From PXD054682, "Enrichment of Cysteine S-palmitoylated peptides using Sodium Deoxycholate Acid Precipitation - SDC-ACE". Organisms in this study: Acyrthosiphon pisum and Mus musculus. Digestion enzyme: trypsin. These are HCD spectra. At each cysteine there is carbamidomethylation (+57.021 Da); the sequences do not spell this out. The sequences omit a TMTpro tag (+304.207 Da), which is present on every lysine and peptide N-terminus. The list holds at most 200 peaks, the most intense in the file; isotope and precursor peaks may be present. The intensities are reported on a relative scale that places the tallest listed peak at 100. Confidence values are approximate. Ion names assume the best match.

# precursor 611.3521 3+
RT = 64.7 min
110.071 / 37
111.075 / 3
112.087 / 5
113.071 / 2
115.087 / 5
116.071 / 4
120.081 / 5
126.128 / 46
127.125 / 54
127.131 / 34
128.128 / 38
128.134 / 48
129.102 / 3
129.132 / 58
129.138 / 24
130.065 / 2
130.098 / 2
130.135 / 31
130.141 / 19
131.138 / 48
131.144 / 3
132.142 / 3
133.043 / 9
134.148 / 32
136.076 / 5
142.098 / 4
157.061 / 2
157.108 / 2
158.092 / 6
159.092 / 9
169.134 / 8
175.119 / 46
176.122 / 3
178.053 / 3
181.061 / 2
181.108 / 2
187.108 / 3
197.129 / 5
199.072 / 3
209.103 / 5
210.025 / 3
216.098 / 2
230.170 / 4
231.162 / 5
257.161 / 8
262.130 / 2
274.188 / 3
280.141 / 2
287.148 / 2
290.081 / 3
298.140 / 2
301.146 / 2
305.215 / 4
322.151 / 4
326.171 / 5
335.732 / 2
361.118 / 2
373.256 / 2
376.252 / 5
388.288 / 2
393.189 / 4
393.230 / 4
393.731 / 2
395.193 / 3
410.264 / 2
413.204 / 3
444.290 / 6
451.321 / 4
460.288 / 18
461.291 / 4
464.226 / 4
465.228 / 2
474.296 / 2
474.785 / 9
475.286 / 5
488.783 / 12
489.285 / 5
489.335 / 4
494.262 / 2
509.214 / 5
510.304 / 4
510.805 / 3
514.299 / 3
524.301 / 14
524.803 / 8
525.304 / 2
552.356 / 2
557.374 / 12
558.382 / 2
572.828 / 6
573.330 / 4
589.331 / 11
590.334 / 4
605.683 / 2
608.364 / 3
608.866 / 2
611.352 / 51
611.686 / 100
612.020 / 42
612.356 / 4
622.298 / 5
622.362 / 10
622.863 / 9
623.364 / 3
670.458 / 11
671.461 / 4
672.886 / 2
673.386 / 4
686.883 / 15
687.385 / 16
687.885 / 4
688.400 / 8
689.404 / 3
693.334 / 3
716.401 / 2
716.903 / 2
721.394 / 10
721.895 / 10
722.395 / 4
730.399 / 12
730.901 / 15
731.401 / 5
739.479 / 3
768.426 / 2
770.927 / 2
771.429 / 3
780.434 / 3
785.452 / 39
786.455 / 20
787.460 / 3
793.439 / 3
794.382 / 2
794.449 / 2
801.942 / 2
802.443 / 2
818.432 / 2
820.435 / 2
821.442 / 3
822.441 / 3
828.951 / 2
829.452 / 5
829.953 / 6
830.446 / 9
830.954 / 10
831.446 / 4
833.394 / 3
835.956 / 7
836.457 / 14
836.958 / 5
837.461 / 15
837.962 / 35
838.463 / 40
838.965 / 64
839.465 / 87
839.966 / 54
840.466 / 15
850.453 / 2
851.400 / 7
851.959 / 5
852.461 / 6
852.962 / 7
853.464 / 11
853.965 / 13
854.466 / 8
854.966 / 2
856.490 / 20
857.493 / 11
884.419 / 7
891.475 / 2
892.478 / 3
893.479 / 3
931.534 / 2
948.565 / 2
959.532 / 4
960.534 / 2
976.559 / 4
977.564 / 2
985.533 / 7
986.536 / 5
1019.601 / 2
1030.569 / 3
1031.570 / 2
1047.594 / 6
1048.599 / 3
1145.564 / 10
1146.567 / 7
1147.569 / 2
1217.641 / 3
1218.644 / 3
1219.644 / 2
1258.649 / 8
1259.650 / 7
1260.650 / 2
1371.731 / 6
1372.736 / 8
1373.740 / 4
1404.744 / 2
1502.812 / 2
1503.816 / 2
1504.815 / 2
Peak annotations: y1 at 175.12, y2 at 274.19, y3 at 373.26, y4 at 460.29, y5 at 589.33, y6 at 688.40, y7 at 785.45, y7^2 at 393.23, y8 at 856.49, y9 at 985.53, y10 at 1145.56, y11 at 1258.65, y12 at 1371.73, b1^2 at 231.16, b5 at 976.56, b5^2 at 488.78, b6 at 1047.59, b6^2 at 524.30, b7^2 at 572.83, b8^2 at 622.36, b9^2 at 686.88, b10^2 at 730.40, y1-H2O at 157.11, y1-NH3 at 158.09, y2-NH3 at 257.16, y7-NH3 at 768.43, y8-NH3 at 839.47, b2-NH3 at 557.37, b3-NH3 at 670.46, b3-NH3^2 at 335.73, b5-NH3 at 959.53, b6-NH3 at 1030.57, b10-H2O^2 at 721.39, b11-H2O^2 at 770.93, a5 at 948.57, a6 at 1019.60, p^3 at 611.35, internal PV-CO at 169.13, internal SV at 187.11, internal PV at 197.13, internal CE at 290.08, internal EAP at 298.14, internal PVE at 326.17, internal CEA at 361.12, internal PVES at 413.20, imm(R-NH3) at 112.09, imm(C(cam)) at 133.04, tag ion at 305.22, reporter ion at 126.13, reporter ion at 127.13, reporter ion at 127.13, reporter ion at 128.13, reporter ion at 128.13, reporter ion at 129.13, reporter ion at 129.14, reporter ion at 130.14, reporter ion at 130.14, reporter ion at 131.14, reporter ion at 131.14, reporter ion at 132.14, reporter ion at 134.15, y1 isotope at 176.12, y7^2 isotope at 393.73, y4 isotope at 461.29, b5^2 isotope at 489.29, b6^2 isotope at 524.80, b6^2 2nd isotope at 525.30, b2-NH3 isotope at 558.38, b7^2 isotope at 573.33, y5 isotope at 590.33, p^3 isotope at 611.69, p^3 2nd isotope at 612.02, p^3 3rd isotope at 612.36, b8^2 isotope at 622.86, b8^2 2nd isotope at 623.36, b3-NH3 isotope at 671.46, b9^2 isotope at 687.39, b9^2 2nd isotope at 687.89, y6 isotope at 689.40, b10-H2O^2 isotope at 721.90, b10-H2O^2 2nd isotope at 722.40, b10^2 isotope at 730.90, b10^2 2nd isotope at 731.40, b11-H2O^2 isotope at 771.43, y7 isotope at 786.46, y7 2nd isotope at 787.46, y8-NH3 isotope at 840.47, y8 isotope at 857.49, b5-NH3 isotope at 960.53, b5 isotope at 977.56, y9 isotope at 986.54, b6-NH3 isotope at 1031.57, b6 isotope at 1048.60, y10 isotope at 1146.57, y10 2nd isotope at 1147.57, y11 isotope at 1259.65, y11 2nd isotope at 1260.65, y12 isotope at 1372.74, y12 2nd isotope at 1373.74
Plausible peptides:
#1 RILCEAPVESVVR - 99%
Modified residues: only the fixed ones | Molecular formula: C73[13C]7H139N21[15N]2O23S | Calculated mass: 1831.0310 Da | Error: +1.9 ppm | Intensity explained: 68% | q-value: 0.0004 | Source protein: Aspartate--tRNA ligase, mitochondrial (Dars2, Q8BIP0) | Location: 104-116 | Species: Mus musculus | Precursor neutral mass: 1831.034 Da | Residues whose order the peaks leave open: none